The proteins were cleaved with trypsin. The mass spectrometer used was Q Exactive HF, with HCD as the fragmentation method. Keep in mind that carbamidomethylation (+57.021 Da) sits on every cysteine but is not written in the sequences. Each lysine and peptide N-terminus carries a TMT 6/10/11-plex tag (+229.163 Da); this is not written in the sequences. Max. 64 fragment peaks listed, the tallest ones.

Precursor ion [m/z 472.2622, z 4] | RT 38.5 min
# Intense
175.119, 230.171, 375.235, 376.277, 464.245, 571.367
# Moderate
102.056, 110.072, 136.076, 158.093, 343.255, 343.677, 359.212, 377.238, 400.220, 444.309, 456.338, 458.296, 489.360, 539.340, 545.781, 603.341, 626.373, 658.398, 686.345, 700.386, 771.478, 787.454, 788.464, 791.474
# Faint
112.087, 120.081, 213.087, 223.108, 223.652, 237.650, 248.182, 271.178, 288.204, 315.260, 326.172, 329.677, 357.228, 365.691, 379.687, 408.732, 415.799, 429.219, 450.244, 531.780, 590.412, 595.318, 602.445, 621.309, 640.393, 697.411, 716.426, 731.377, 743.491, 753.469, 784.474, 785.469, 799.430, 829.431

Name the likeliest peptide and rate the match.
DFGHIQYVASYK (0.98)

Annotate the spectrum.
110.07 -> immonium H, 120.08 -> immonium F, 136.08 -> immonium Y, 230.17 -> cleaved tag, 343.68 -> b4^2, 376.28 -> y1, 400.22 -> b5^2, 464.25 -> b6^2, 539.34 -> y2, 545.78 -> b7^2, 595.32 -> b8^2, 626.37 -> y3, 686.35 -> b4, 697.41 -> y4, 799.43 -> b5